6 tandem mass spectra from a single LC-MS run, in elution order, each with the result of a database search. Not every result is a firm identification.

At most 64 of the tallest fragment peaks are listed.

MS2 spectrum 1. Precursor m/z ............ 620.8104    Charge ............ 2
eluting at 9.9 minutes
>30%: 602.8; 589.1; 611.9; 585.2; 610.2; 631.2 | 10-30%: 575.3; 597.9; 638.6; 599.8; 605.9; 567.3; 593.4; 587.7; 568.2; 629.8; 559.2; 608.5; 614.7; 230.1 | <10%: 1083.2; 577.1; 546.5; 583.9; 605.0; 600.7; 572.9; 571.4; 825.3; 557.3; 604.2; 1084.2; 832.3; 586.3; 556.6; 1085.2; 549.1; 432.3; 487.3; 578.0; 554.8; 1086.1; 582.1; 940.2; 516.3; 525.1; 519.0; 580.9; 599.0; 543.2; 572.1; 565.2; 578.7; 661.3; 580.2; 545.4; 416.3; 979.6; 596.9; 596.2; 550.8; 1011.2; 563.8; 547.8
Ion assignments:
610.2,y6
516.3,b3
631.2,b4
832.3,b7
979.6,b8
593.4,y6-NH3
611.9,precursor-H2O++
Candidates:
1) [+229.1629]-ASQDGSGFSR | about even
Neutral mass: 1239.606 Da

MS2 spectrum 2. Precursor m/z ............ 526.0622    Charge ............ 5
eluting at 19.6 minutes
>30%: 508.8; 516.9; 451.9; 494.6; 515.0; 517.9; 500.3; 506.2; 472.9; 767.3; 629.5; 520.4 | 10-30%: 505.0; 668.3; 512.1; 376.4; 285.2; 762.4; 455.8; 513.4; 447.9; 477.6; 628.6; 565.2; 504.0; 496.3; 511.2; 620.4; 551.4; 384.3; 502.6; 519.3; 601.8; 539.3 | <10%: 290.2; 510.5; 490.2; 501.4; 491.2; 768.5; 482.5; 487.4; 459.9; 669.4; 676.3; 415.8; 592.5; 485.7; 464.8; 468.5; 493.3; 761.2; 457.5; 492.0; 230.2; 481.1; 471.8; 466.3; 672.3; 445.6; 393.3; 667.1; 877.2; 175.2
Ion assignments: none made
Candidates: none found
Neutral mass: 2625.275 Da

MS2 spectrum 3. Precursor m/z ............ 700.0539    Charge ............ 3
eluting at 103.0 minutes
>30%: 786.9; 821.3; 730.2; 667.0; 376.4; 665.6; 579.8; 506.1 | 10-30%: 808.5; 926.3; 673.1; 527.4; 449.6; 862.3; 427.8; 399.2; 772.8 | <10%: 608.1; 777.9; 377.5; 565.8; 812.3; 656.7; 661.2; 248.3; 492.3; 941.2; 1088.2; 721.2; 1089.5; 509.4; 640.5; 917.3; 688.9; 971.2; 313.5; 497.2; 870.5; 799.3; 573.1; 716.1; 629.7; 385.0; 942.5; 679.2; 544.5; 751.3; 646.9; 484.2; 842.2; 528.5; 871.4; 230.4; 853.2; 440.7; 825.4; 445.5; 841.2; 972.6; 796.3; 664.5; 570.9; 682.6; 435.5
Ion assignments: none made
Candidates: not identified
Neutral mass: 2097.140 Da

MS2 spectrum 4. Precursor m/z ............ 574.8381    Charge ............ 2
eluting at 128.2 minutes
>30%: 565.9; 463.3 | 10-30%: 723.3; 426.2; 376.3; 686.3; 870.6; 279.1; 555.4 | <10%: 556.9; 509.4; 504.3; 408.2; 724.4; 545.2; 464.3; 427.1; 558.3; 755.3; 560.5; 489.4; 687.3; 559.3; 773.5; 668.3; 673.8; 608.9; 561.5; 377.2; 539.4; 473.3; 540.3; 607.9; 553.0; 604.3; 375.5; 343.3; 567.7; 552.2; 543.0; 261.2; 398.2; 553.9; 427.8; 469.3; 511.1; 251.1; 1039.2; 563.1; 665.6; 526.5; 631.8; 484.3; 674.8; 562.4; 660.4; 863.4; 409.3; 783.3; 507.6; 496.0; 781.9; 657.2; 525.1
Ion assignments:
376.3,y1
463.3,y2
560.5,y3
686.3,b5
773.5,b6
668.3,b5-H2O
755.3,b6-H2O
565.9,precursor-H2O++
377.2,y1 M+1
464.3,y2 M+1
687.3,b5 M+1
Candidates:
1) [+229.1629]-SNSAPSK[+229.1629] | less likely
Neutral mass: 1147.662 Da

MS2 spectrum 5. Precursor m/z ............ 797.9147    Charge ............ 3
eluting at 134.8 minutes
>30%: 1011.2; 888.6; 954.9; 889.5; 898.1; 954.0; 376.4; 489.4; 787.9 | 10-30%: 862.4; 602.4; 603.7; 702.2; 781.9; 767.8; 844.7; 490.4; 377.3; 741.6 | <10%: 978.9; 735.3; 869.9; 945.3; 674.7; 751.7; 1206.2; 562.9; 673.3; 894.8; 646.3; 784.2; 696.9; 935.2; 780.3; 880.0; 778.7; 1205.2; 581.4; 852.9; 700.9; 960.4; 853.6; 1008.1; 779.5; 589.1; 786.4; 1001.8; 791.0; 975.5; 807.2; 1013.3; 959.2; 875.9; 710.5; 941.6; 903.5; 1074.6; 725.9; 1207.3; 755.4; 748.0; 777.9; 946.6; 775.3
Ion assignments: none made
Candidates: no peptide assigned
Neutral mass: 2390.722 Da

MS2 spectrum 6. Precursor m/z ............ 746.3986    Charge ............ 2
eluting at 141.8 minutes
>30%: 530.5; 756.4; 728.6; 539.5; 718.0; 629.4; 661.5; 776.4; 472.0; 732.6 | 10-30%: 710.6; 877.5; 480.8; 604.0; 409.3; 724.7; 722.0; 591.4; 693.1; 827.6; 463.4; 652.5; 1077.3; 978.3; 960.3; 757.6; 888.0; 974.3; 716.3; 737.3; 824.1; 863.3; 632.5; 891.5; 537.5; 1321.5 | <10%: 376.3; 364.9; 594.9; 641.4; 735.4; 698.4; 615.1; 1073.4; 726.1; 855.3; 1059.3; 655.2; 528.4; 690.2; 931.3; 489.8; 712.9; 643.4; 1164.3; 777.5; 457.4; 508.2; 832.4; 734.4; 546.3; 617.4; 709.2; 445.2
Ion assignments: none made
Candidates: unknown
Neutral mass: 1490.783 Da

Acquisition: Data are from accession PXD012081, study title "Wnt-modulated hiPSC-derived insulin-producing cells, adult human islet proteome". The biological material was derived from Homo sapiens. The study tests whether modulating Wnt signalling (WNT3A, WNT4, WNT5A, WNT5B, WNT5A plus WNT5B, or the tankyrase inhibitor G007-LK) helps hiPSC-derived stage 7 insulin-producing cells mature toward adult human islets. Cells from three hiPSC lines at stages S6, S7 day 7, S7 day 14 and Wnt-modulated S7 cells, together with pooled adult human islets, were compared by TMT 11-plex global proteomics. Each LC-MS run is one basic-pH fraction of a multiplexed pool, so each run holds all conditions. Protease: trypsin. Fragment spectra were generated by CID and measured on Orbitrap Fusion. MS2 resolution: low (0.5 m/z tolerance).